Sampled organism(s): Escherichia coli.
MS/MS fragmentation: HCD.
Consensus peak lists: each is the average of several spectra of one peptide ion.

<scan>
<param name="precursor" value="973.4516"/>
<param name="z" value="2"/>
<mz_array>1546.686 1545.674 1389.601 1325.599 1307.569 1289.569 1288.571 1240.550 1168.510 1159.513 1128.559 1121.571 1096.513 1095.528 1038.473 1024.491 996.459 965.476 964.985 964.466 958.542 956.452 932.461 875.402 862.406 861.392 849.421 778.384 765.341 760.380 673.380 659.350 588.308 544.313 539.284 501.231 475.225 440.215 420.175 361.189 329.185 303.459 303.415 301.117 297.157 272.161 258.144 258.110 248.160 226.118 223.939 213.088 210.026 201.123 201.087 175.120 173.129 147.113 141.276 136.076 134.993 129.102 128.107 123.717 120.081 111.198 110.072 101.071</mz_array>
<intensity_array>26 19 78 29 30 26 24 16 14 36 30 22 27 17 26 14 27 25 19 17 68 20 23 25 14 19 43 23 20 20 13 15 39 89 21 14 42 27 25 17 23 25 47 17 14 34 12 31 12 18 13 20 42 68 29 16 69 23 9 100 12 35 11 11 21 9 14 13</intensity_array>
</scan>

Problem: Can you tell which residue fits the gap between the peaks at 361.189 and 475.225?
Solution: gap=114.036; residue=asparagine (N); residue mass=114.043

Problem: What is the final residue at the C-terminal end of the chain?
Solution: Alanine, A.

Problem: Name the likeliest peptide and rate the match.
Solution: TVAEGVTEYM[+15.9949]AW[+3.9949]LNRDA, 0.99

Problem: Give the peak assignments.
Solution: [(136.076, "imm(Y)"), (173.129, "a2"), (201.087, "internal AE"), (201.123, "b2"), (258.110, "internal AEG"), (258.144, "internal GVT"), (272.161, "b3"), (361.189, "y3"), (440.215, "b5-H2O"), (475.225, "y4"), (539.284, "b6-H2O"), (588.308, "y5"), (760.380, "y6-H2O"), (778.384, "y6"), (849.421, "y7"), (862.406, "b15-H2O++"), (932.461, "y8-CH4SO"), (996.459, "y8"), (1095.528, "y9-CH4SO"), (1159.513, "y9"), (1168.510, "b11"), (1288.571, "y10"), (1289.569, "y10 M+1"), (1325.599, "y11-CH4SO"), (1389.601, "y11"), (1545.674, "y13"), (1546.686, "y13 M+1")]